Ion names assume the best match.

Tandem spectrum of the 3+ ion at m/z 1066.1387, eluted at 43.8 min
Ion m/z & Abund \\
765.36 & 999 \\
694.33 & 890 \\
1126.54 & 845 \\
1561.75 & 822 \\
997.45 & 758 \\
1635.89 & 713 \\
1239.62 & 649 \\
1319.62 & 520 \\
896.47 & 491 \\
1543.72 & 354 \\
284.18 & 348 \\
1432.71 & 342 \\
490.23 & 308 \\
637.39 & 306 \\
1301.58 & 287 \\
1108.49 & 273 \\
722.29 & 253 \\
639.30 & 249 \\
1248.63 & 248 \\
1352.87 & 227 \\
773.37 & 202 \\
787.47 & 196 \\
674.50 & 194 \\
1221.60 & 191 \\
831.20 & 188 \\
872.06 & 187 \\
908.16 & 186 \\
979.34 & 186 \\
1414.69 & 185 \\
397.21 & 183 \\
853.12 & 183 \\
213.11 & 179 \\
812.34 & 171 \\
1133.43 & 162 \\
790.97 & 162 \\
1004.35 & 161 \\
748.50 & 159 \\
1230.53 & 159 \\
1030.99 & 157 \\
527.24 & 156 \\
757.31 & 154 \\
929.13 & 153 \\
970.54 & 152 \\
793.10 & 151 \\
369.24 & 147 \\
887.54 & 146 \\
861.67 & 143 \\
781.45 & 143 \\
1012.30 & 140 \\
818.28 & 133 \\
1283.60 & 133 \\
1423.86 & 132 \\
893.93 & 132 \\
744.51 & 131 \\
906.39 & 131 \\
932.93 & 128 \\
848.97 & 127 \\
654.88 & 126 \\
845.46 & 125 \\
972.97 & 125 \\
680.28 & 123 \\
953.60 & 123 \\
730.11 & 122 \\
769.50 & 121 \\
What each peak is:
* 490.23 = y5
* 637.39 = y6 +F
* 694.33 = y7 +G
* 765.36 = y8 +A
* 896.47 = y9 +M
* 997.45 = y10 +T
* 1126.54 = y11 +E
* 1239.62 = y12 +L
* 1352.87 = y13 +L
* 1423.86 = y14 +A
* 1635.89 = y16 +PD
* 818.28 = y16(2+)
* 527.24 = b6
* 674.50 = b7 +F
* 1004.35 = b11
* 1133.43 = b12 +E
* 1248.63 = b13 +D
* 1319.62 = b14 +A
* 1432.71 = b15 +L
* 1561.75 = b16 +E
* 781.45 = b16(2+)
* 887.54 = b18(2+) +PD
* 748.50 = y8-NH3
* 1108.49 = y11-H2O
* 1221.60 = y12-H2O
* 1230.53 = b13-H2O
* 1301.58 = b14-H2O
* 1414.69 = b15-H2O
* 1543.72 = b16-H2O
* 970.54 = b20-H2O(2+)
First choice: ADGPDAFGGTDEDALEPDALLETMAGFGNSGR
Confidence: near certain, 99%
Close rivals: none
Modifications: none
Molecular formula: C134H202N36O53S
Error: +0.1 ppm
Share of listed intensity explained: 67%
Cleavages seen: 18 of 31
Measured neutral mass: 3195.394 Da

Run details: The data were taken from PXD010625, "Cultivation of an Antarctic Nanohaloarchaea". Sample conditions: run type: fraction series; organism: Candidatus Nanohaloarchaeum antarcticus with Halorubrum lacusprofundi (enrichment co-culture); material: cells (whole cell protein extract); extract: SDS-PAGE gel slice, in-gel trypsin digest; fraction: gel slice 175-315 kDa. Digestion: trypsin. Source instrument: Orbitrap Fusion Lumos. The fragment scans are low resolution (about ±0.5 m/z).